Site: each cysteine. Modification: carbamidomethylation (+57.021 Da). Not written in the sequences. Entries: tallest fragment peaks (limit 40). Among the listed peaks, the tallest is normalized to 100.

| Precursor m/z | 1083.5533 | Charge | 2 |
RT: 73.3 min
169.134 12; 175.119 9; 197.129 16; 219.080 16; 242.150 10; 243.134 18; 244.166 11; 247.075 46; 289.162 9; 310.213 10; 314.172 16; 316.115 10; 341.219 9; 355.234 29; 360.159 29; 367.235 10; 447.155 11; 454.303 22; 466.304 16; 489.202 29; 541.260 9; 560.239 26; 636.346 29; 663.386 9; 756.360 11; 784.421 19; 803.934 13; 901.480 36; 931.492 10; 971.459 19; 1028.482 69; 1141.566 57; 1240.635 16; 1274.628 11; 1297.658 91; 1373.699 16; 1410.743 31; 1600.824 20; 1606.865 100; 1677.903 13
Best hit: DMIEAPVIGVIGGYDAYINR
Estimated probability: 0.99
PTMs: none
Theoretical neutral mass: 2165.0827 Da
Mass error: +4.3 ppm
Bonds covered: 13 of 19
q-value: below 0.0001
Protein: Immunity protein (GPY51_16165, A0A6L9JND4)
Location: 104-123
Precursor neutral mass: 2165.092 Da
Order not fixed by the main ion series: D1-M2, P6-V7, G13-D15, A16-I18
Fragment annotation:
169.134 12 [PV-CO internal]; 175.119 9 [y1]; 197.129 16 [PV internal]; 219.080 16 [a2]; 242.150 10 [unknown]; 243.134 18 [IE internal]; 244.166 11 [unknown]; 247.075 46 [b2]; 289.162 9 [y2]; 310.213 10 [PVI internal]; 314.172 16 [IEA internal]; 316.115 10 [unknown]; 341.219 9 [unknown]; 355.234 29 [unknown]; 360.159 29 [b3]; 367.235 10 [PVIG internal]; 447.155 11 [unknown]; 454.303 22 [unknown]; 466.304 16 [PVIGV internal]; 489.202 29 [b4]; 541.260 9 [unknown]; 560.239 26 [b5]; 636.346 29 [y5]; 663.386 9 [unknown]; 756.360 11 [b7]; 784.421 19 [unknown]; 803.934 13 [y15++]; 901.480 36 [unknown]; 931.492 10 [unknown]; 971.459 19 [y8]; 1028.482 69 [y9]; 1141.566 57 [y10]; 1240.635 16 [y11]; 1274.628 11 [unknown]; 1297.658 91 [y12]; 1373.699 16 [unknown]; 1410.743 31 [y13]; 1600.824 20 [unknown]; 1606.865 100 [y15]; 1677.903 13 [y16]

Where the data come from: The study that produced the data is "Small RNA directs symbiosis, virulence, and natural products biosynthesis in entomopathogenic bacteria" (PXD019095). Sample origin: Photorhabdus laumondii. The digestion used trypsin. Instrument for these spectra: Q Exactive.